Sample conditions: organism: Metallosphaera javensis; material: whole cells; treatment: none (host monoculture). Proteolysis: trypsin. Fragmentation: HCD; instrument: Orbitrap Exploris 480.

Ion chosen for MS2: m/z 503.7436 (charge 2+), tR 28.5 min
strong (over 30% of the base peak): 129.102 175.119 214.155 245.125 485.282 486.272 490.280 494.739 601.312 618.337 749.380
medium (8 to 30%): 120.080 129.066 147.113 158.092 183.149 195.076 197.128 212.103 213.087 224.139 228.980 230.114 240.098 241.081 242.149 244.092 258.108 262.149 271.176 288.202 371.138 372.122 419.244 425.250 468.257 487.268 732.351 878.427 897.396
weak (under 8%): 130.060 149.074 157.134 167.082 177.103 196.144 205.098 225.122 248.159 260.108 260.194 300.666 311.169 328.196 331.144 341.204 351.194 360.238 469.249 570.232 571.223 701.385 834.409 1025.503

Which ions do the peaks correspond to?
175.12 (y1 +R), 288.20 (y2 +I), 419.24 (y3 +M), 490.28 (y4 +A), 618.34 (y5 +Q), 749.38 (y6 +M), 878.43 (y7 +E), 258.11 (b2 +QE), 158.09 (y1-NH3), 271.18 (y2-NH3), 601.31 (y5-NH3), 732.35 (y6-NH3), 240.10 (b2-H2O), 241.08 (b2-NH3), 371.14 (b3-H2O), 372.12 (b3-NH3), 570.23 (b5-H2O), 571.22 (b5-NH3), 230.11 (a2), 494.74 (precursor-H2O^2), 260.11 (int(MQ)), 331.14 (int(MQA))

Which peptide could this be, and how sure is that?
QEMQAMIR, probability 99%

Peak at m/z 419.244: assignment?
mz=419.244; ion=y3; description=the last 3 residues (MIR), charge 1+

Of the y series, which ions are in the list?
y1, y2, y3, y4, y5, y6 and y7.